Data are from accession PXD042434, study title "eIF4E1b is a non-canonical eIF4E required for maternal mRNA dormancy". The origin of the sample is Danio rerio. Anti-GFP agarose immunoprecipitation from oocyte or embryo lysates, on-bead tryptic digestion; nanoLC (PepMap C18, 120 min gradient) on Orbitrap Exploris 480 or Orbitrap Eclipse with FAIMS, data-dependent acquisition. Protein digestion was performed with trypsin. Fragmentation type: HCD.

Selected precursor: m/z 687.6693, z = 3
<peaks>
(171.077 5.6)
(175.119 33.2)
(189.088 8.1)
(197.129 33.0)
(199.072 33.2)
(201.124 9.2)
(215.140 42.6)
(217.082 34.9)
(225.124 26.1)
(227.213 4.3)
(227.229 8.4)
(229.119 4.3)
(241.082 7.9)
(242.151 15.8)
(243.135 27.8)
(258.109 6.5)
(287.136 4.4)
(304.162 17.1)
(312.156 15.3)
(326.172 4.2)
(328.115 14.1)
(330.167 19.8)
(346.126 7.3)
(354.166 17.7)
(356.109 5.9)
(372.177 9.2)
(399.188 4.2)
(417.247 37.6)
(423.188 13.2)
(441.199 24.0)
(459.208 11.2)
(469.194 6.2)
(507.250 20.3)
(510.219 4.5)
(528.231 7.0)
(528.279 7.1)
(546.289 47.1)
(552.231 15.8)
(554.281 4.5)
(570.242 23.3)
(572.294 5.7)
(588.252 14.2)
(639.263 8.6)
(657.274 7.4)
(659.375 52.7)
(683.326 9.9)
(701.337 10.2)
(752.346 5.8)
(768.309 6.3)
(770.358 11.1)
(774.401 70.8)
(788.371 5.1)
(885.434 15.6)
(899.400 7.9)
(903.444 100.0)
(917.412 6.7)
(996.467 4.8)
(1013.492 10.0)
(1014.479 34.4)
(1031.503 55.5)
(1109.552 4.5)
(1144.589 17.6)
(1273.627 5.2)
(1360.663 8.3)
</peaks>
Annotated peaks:
ion	m/z
y1	175.119
y2	304.162
y3	417.247
y4	546.289
y5	659.375
y6	774.401
y7	903.444
y8	1031.503
y9	1144.589
y10	1273.627
y11	1360.663
b2	243.135
b3	372.177
b4	459.208
b5	588.252
b6	701.337
b7	788.371
b8	917.412
y2-NH3	287.136
y4-H2O	528.279
y7-H2O	885.434
y8-H2O	1013.492
y8-NH3	1014.479
y8-H2O²⁺	507.250
b2-H2O	225.124
b3-H2O	354.166
b4-H2O	441.199
b5-H2O	570.242
b6-H2O	683.326
b7-H2O	770.358
b8-H2O	899.400
a2	215.140
int. ES-CO	189.088
int. ES-H2O	199.072
int. LS	201.124
int. ES	217.082
int. DL	229.119
int. LQ	242.151
int. QE	258.109
int. LES-H2O	312.156
int. ESQ[+0.9840]-H2O	328.115
int. LES	330.167
int. ESQ[+0.9840]	346.126
Leading candidate: ELESQ[+0.9840]LSELQEDLELER
P(correct): 99%
PTMs: deamidation on Q5; Molecular formula: C86H141N21O37; Calculated mass: 2059.9797 Da; Explained intensity: 85%; Cleavages seen: 15 of 16; Source protein: Myosin-9 isoform X1 (myh9b, A0AC58J082); Observed mass: 2059.986 Da